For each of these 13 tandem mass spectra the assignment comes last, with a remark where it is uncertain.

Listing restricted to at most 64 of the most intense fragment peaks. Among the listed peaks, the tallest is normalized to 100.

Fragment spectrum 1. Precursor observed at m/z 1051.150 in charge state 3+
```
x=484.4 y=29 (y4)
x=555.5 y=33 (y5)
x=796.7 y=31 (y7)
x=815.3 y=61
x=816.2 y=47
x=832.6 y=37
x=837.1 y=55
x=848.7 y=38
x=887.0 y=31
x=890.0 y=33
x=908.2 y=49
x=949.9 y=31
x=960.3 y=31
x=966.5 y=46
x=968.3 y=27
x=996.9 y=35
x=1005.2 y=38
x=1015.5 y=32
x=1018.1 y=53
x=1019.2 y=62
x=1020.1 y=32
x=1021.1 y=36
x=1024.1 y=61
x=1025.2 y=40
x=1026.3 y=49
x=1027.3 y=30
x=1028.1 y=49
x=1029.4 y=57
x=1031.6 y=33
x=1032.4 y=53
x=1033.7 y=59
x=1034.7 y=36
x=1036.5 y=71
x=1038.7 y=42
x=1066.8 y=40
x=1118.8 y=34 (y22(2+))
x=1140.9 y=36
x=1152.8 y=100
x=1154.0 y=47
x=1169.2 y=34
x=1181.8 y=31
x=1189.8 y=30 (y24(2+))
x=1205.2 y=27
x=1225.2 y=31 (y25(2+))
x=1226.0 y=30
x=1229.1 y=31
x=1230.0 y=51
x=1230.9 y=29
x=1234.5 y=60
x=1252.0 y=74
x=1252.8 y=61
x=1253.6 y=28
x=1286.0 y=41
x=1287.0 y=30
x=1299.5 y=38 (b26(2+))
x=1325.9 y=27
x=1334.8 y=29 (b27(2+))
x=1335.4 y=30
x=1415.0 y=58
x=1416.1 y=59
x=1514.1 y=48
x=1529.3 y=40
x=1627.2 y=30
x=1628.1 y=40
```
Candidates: {"EDEETVAAAEEHGAGAGEEEDTGAQIAPIVR": "90%"}
Molecular formula: C129H203N37O55
Calculated mass: 3150.4225 Da
Bonds covered: 6 of 30
Measured neutral mass: 3150.428 Da

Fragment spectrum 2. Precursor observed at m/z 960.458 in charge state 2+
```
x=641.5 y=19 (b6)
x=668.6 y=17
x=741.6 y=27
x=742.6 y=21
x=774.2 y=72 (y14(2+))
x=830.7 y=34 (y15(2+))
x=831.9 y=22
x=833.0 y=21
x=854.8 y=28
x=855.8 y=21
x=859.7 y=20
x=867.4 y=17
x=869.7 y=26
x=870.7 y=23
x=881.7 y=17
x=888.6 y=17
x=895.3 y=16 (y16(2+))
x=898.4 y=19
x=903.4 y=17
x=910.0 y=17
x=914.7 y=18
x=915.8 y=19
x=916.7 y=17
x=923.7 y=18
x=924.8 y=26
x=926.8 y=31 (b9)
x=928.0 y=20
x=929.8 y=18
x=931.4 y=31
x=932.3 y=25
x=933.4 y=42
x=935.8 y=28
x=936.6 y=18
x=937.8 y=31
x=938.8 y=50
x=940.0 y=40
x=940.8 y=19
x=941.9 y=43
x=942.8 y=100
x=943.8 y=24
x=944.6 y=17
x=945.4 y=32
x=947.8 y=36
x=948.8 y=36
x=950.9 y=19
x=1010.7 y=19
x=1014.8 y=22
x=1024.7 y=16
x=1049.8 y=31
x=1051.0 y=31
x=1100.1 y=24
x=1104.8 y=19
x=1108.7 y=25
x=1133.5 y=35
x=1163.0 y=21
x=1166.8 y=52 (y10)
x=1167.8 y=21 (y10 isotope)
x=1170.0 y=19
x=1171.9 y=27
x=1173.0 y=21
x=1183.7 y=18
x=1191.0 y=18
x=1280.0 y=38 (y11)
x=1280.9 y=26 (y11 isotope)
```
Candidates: {"MELPAVIGDYTDFFSSK": "90%"}
Molecular formula: C88H130N18O28S
Calculated mass: 1918.9023 Da
Bonds covered: 6 of 16
Measured neutral mass: 1918.901 Da

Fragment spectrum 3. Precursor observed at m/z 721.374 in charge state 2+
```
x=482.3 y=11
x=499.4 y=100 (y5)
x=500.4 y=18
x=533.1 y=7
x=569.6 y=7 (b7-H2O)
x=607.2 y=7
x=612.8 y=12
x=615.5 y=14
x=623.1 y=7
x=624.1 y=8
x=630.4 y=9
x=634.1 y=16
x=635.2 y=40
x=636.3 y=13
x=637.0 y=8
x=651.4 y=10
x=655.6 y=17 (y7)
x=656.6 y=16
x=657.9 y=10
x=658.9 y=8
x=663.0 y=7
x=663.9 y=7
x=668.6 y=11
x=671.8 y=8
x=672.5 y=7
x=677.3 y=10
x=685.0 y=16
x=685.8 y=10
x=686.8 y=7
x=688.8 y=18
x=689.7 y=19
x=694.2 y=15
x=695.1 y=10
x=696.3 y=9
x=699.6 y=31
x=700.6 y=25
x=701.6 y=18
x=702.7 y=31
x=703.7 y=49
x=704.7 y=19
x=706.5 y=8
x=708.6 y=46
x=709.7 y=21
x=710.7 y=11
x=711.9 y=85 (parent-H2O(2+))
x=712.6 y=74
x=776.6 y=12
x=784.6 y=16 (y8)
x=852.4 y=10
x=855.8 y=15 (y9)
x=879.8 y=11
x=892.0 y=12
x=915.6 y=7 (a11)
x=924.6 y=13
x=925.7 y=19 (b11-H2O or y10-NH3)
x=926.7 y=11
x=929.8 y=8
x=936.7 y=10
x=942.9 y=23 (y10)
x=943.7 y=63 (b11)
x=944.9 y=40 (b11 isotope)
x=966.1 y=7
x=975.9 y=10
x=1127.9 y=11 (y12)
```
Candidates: {"ATAAGQSAEGVPIGGR": "99%"}
Molecular formula: C59H100N20O22
Calculated mass: 1440.7321 Da
Bonds covered: 6 of 15
Measured neutral mass: 1440.733 Da

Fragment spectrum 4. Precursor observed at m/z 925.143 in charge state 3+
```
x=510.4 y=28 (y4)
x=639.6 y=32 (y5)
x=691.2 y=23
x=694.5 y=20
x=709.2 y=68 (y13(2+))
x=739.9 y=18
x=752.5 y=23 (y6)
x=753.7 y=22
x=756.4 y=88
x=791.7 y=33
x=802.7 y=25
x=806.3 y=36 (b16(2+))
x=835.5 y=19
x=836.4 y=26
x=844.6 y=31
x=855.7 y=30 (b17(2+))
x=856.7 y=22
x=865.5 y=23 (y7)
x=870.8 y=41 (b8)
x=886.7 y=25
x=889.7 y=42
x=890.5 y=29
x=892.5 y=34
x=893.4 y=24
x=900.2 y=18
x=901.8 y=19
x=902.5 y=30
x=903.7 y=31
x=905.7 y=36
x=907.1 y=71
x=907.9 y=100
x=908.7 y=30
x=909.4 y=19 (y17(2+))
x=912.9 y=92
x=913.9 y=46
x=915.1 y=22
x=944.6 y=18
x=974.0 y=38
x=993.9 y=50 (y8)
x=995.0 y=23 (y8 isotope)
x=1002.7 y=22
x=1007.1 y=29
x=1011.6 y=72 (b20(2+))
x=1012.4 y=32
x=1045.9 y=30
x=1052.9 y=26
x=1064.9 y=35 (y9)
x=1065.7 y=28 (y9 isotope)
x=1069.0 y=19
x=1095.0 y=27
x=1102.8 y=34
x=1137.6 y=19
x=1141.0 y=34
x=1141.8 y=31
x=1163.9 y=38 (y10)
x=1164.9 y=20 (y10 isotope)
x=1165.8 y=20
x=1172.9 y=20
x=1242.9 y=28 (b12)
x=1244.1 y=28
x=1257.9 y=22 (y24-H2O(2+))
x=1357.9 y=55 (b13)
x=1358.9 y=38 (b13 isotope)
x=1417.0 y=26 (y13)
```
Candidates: {"QLDDLGDISTLADPGVVAQLIEFTDK": "90%"}
Molecular formula: C122H197N29O44
Calculated mass: 2772.4069 Da
Bonds covered: 11 of 25
Source protein: Acetyl-coenzyme A synthetase (SELMODRAFT_165668, D8QVV8)
Measured neutral mass: 2772.407 Da

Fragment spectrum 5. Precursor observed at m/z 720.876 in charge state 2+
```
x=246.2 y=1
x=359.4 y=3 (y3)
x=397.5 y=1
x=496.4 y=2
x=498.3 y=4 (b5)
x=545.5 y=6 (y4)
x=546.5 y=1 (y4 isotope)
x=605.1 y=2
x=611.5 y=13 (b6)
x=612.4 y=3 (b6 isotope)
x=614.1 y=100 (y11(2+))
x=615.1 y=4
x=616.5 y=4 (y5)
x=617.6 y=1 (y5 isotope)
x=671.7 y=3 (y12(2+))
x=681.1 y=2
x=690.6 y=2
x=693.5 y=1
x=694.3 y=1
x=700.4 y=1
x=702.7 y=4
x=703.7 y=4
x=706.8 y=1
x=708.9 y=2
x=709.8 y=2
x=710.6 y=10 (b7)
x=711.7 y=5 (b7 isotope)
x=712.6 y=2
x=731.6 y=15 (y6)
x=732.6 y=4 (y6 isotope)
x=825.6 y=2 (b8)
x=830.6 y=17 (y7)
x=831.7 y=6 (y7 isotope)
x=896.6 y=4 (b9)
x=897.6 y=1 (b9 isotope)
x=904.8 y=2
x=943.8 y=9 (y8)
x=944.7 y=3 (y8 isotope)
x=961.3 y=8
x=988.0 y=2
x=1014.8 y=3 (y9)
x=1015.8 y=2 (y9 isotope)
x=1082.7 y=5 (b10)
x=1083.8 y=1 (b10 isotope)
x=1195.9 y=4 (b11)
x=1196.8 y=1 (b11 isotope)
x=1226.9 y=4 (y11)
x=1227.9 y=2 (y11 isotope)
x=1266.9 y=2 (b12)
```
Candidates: {"VDPDALVDAWLAR": "99%"}
Molecular formula: C65H101N17O20
Calculated mass: 1439.7409 Da
Bonds covered: 11 of 12
Source protein: indole-3-pyruvate monooxygenase (SELMODRAFT_116690, D8SH56)
Measured neutral mass: 1439.737 Da

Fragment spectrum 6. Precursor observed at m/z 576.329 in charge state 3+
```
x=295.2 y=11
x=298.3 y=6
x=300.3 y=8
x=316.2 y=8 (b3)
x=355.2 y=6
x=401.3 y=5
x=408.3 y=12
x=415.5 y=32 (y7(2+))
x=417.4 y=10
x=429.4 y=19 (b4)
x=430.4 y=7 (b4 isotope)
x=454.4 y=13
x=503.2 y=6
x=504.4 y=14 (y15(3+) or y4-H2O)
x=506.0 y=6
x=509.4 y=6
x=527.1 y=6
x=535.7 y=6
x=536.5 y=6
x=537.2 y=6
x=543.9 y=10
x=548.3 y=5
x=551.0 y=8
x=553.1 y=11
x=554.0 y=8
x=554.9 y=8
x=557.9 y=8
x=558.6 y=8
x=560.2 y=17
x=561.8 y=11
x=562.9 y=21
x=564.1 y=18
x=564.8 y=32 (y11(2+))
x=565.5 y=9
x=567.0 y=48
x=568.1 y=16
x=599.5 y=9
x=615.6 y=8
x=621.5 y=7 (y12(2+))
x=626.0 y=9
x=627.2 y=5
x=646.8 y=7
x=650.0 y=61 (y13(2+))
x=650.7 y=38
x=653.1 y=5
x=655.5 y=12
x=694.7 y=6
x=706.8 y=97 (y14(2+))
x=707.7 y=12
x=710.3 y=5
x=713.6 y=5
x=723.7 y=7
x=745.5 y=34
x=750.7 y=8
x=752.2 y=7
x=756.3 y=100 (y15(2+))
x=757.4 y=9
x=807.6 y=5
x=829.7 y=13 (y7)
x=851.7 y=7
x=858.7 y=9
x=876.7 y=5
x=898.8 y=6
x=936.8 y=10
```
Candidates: {"DTVLGLGGGKPPLEVFK": "99%"}
Molecular formula: C80H131N19O23
Calculated mass: 1725.9665 Da
Bonds covered: 6 of 16
Measured neutral mass: 1725.965 Da

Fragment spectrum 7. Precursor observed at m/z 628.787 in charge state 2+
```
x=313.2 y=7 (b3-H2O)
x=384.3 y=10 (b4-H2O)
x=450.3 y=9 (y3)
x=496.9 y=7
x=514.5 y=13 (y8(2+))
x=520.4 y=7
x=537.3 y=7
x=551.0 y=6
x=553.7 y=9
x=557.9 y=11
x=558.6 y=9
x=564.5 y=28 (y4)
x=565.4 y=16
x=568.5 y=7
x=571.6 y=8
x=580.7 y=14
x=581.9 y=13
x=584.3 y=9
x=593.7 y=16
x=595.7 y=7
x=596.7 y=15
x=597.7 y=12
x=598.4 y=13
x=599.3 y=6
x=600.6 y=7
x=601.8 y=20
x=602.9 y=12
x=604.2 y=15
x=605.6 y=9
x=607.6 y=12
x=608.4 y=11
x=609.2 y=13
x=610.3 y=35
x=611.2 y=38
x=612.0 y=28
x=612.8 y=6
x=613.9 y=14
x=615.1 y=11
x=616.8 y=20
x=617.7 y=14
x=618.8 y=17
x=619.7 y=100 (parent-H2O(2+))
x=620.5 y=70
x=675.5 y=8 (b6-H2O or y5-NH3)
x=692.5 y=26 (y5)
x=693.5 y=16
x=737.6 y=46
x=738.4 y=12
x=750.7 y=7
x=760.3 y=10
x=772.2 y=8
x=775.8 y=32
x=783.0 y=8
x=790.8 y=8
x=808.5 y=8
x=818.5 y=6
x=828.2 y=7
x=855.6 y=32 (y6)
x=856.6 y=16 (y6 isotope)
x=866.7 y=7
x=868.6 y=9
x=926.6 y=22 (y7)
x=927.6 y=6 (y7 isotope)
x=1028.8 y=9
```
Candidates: {"NDTAYQNFQR": "99%"}
Molecular formula: C53H77N17O19
Calculated mass: 1255.5582 Da
Bonds covered: 6 of 9
Source protein: pyruvate decarboxylase (SELMODRAFT_160305, D8T1Z8)
Measured neutral mass: 1255.559 Da

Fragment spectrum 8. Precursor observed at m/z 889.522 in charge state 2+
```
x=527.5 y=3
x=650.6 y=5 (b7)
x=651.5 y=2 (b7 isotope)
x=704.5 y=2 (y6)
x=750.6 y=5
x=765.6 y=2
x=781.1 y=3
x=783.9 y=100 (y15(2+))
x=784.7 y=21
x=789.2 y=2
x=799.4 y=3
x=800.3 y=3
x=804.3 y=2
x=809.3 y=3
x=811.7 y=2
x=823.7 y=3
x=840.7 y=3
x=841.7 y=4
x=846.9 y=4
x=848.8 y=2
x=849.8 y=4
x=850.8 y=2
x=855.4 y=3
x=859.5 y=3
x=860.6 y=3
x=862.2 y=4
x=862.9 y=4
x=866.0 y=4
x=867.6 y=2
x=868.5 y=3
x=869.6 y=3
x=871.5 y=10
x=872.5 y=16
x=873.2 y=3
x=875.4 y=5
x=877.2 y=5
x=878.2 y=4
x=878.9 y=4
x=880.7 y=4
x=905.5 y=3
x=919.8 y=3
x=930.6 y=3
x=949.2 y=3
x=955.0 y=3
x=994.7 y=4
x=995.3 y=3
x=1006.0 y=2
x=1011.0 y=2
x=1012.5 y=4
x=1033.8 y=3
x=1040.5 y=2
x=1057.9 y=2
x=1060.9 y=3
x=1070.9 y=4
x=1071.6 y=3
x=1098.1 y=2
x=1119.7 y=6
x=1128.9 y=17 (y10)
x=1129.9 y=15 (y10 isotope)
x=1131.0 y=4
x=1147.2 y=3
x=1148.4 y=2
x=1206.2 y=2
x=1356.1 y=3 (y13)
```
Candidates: {"VIPIGGLPVDISDLELK": "80%"}
Measured neutral mass: 1777.029 Da

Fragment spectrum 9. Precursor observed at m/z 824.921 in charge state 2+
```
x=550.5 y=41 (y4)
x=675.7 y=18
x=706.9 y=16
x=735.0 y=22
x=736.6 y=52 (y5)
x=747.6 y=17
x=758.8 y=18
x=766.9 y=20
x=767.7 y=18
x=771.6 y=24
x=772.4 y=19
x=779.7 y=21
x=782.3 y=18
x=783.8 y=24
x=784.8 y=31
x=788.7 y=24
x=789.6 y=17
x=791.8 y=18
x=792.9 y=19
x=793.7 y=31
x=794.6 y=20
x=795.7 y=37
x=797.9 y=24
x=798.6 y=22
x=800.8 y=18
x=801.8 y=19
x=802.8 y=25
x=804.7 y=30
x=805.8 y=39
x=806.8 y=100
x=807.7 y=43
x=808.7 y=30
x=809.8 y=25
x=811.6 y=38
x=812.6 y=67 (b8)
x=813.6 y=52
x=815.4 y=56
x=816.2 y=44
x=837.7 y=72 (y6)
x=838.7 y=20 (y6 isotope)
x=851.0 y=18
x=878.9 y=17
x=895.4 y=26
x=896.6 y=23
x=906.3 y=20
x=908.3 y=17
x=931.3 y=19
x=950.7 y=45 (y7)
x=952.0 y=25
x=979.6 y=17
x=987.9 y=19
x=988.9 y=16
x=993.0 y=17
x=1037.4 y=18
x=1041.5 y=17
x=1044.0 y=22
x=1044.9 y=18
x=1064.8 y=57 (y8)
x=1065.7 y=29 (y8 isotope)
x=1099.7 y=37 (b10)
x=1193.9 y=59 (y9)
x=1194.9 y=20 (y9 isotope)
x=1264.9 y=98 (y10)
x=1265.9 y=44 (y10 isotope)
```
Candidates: {"VDGIAENLTWEVFR": "99%"}
Molecular formula: C75H113N19O23
Calculated mass: 1647.8257 Da
Bonds covered: 7 of 13
Measured neutral mass: 1647.827 Da

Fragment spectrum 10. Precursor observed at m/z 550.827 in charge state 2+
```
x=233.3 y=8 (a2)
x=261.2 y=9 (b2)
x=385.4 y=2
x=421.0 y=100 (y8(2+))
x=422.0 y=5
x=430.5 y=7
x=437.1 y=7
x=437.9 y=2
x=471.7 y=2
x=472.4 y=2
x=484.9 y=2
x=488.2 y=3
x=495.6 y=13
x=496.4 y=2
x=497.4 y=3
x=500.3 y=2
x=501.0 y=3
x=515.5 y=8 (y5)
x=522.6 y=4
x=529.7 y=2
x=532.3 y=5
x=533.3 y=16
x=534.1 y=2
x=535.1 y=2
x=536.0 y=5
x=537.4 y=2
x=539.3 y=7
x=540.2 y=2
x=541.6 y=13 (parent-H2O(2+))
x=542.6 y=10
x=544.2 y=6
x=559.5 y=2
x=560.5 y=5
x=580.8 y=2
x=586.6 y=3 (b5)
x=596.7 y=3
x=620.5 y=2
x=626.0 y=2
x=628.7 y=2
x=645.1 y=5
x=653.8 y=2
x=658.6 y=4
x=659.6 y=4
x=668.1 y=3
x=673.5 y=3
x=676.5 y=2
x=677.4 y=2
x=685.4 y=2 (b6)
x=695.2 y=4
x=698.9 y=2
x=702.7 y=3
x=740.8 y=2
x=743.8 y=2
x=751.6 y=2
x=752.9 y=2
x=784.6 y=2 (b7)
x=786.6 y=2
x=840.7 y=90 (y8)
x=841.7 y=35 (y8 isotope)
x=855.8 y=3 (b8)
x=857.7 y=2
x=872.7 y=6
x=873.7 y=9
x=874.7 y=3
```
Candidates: {"FIPDLVVAAR": "98%"}
Molecular formula: C52H85N13O13
Calculated mass: 1099.6390 Da
Bonds covered: 5 of 9
Measured neutral mass: 1099.639 Da

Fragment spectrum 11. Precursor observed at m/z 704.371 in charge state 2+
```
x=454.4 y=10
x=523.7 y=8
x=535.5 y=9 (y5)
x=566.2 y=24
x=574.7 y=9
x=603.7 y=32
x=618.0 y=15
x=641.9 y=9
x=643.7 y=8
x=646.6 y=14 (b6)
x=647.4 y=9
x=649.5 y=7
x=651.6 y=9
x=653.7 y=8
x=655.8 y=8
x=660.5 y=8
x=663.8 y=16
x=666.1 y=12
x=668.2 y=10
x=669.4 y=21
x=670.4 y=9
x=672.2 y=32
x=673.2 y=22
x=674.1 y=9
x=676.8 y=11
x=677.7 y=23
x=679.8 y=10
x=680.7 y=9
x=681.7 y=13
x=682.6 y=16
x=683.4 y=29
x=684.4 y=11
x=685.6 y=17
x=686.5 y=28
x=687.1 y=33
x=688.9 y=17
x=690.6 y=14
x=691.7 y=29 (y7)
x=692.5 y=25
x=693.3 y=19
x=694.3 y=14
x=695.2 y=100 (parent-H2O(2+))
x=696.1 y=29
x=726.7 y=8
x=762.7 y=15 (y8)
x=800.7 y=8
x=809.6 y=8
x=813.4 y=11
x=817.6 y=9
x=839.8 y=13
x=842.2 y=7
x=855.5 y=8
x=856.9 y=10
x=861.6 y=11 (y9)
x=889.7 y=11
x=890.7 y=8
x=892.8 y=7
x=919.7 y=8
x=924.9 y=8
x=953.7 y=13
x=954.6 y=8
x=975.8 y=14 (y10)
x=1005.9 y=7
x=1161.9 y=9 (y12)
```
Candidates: {"VM[Oxidation]SVNVAGVALGM[Oxidation]K": "90%"}
Molecular formula: C59H106N16O19S2
Calculated mass: 1406.7262 Da
Bonds covered: 6 of 13
Measured neutral mass: 1406.727 Da

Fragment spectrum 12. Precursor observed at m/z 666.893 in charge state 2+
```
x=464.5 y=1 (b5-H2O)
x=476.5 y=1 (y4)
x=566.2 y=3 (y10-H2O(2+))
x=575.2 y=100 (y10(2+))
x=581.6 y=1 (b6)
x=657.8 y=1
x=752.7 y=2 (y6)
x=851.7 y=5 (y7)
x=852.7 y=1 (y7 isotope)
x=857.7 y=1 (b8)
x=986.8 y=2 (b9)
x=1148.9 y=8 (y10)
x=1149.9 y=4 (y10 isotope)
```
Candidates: {"AIPSIVYLESLK": "90%"}
Molecular formula: C63H105N13O18
Calculated mass: 1331.7701 Da
Bonds covered: 5 of 11
Measured neutral mass: 1331.771 Da

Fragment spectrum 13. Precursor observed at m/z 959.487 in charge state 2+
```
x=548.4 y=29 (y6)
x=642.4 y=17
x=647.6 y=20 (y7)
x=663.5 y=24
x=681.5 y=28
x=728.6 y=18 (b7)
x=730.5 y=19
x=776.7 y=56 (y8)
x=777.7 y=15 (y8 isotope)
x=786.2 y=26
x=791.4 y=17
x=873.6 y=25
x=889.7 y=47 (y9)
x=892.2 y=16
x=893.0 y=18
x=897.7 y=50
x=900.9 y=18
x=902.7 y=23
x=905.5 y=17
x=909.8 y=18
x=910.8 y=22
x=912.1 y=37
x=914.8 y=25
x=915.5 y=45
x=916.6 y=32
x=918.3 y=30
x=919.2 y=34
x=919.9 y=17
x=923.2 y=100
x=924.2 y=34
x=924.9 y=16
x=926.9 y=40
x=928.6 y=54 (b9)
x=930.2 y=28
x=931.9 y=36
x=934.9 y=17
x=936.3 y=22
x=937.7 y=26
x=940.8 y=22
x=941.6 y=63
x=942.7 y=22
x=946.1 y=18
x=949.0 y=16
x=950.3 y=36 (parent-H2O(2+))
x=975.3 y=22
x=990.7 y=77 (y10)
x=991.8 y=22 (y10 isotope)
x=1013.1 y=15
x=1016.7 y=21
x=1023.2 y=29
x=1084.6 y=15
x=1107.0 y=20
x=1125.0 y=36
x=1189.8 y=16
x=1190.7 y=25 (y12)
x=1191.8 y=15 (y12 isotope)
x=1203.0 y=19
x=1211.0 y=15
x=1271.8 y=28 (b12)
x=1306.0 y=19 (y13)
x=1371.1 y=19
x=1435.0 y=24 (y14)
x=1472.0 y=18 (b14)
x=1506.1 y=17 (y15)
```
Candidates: {"VVDVAEDSLTLEVTGDAGK": "99%"}
Molecular formula: C81H136N20O33
Calculated mass: 1916.9579 Da
Bonds covered: 10 of 18
Measured neutral mass: 1916.959 Da

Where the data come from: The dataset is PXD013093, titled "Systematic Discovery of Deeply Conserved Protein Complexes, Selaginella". Species of origin: Selaginella moellendorffii. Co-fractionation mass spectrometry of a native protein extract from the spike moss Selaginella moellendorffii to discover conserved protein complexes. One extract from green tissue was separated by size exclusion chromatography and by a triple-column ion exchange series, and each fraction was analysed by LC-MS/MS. Protease: trypsin. The spectra were recorded on Orbitrap Fusion Lumos. Fragment masses are of low resolution, good to about 0.5 m/z.